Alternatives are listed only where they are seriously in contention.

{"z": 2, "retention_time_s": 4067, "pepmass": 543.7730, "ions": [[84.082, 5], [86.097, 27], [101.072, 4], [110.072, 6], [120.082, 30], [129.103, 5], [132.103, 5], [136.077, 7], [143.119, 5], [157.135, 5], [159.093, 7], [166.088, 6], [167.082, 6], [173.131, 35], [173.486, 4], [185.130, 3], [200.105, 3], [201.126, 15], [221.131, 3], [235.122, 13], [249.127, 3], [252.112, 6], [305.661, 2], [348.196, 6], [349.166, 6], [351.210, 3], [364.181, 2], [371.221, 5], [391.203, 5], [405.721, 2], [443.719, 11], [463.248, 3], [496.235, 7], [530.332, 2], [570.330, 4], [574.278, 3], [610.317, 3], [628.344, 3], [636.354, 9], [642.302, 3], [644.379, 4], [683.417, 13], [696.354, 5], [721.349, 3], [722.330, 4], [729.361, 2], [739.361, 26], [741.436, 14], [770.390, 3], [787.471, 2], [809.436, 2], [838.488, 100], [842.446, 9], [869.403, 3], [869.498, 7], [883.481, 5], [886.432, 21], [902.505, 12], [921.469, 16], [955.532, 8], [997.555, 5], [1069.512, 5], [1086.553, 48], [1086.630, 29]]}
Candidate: SLFPHNPQF (prob. 99%)
Modified residues: none; Elemental formula: C52H71N13O13; Calculated monoisotopic mass: 1085.5294 Da; Bonds covered: 5 of 8; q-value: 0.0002; Source protein: Ribosome production factor 1 (RPF1, Q9H9Y2); Residues: 265-273; Measured neutral mass: 1085.531 Da; Residues whose order the peaks leave open: S1-L2, H5-N6, P7-Q8
Peak labels:
  166.09 y1
  391.20 y3
  642.30 y5
  739.36 y6
  886.43 y7
  443.72 y7^2
  201.13 b2
  348.20 b3
  696.35 b6
  921.47 b8
  722.33 y6-NH3
  869.40 y7-NH3
  173.13 a2
  1086.55 precursor
  349.17 int PHN
  496.24 int FPHN
  574.28 int PHNPQ
  86.10 imm(L/I)
  101.07 imm(Q)
  110.07 imm(H)
  120.08 imm(F)
Probable co-eluting peptide: ALDEGRSILL, charge 2, m/z 543.81; its peaks: y1 132.10, b2 185.13, b7 729.36, y7 787.47, b8 842.45, y8 902.51, b9 955.53

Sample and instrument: Organism of origin: Homo sapiens. Experimental condition: run type: fraction series; strain: SK-N-MC expressing HLA-A*02:01; material: cells; health: Ewing sarcoma; treatment: untreated; extract: HLA class I peptides (bb7.2 immunoprecipitation); fraction: 4. No digest: the peptides were measured without adding a protease. Measurements were performed with Orbitrap Fusion as the instrument.